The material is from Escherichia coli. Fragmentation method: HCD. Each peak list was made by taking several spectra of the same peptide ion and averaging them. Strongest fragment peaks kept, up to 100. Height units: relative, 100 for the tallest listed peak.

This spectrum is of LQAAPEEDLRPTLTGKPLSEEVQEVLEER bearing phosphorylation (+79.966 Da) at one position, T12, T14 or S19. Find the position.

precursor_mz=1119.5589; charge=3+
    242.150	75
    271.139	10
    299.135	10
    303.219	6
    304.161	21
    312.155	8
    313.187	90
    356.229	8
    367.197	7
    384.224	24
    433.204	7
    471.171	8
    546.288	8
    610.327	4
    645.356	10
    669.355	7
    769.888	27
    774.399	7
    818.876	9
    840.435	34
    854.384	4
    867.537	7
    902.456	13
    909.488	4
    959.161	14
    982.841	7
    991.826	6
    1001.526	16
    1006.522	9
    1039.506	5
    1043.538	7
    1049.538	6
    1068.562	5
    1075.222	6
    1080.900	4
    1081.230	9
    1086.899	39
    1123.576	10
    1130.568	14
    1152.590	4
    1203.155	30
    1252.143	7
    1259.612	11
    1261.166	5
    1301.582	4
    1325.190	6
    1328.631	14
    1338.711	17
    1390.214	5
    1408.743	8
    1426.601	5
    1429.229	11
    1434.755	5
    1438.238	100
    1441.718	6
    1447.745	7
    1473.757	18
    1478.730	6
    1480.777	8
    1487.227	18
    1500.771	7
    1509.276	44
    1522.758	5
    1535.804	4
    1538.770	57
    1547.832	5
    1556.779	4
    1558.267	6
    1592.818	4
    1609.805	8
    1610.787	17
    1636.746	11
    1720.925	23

The modification resides on S19; written in full, LQAAPEEDLRPTLTGKPLS[Phospho]EEVQEVLEER. Judged by y13++ at 818.876, y13+ at 1636.746 and b16+ at 1720.925, the fit is to S19 and not to T14. The evidence from y13++ at 818.876, y13+ at 1636.746 and b16+ at 1720.925 fits S19 and not T12.

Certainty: 0.99
Matched peaks:
y2+	304.161
y3+	433.204
y4+	546.288
y5+	645.356
y6+	774.399
y7+	902.456
y8+	1001.526
y9+	1130.568
y10+	1259.612
y11+	1426.601
y13+	1636.746
y13++	818.876
y21++	1252.143
y25++	1487.227
y27++	1558.267
b2+	242.150
b3+	313.187
b4+	384.224
b8+	854.384
b10+	1123.576
b13+	1434.755
b14+	1535.804
b15+	1592.818
b16+	1720.925
b17++	909.488
b19++	1049.538
y11-H3PO4+	1328.631
y12-H3PO4+	1441.718
y13-H3PO4+	1538.770
y13-H3PO4++	769.888
y19-H3PO4++	1068.562
y21-H3PO4++	1203.155
y23-H3PO4++	1325.190
y25-H3PO4++	1438.238
y26-H3PO4++	1473.757
y27-H3PO4++	1509.276
b4-NH3+	367.197
a4+	356.229
prec-H3PO4+++	1086.899
internal QAA	271.139
internal PEED	471.171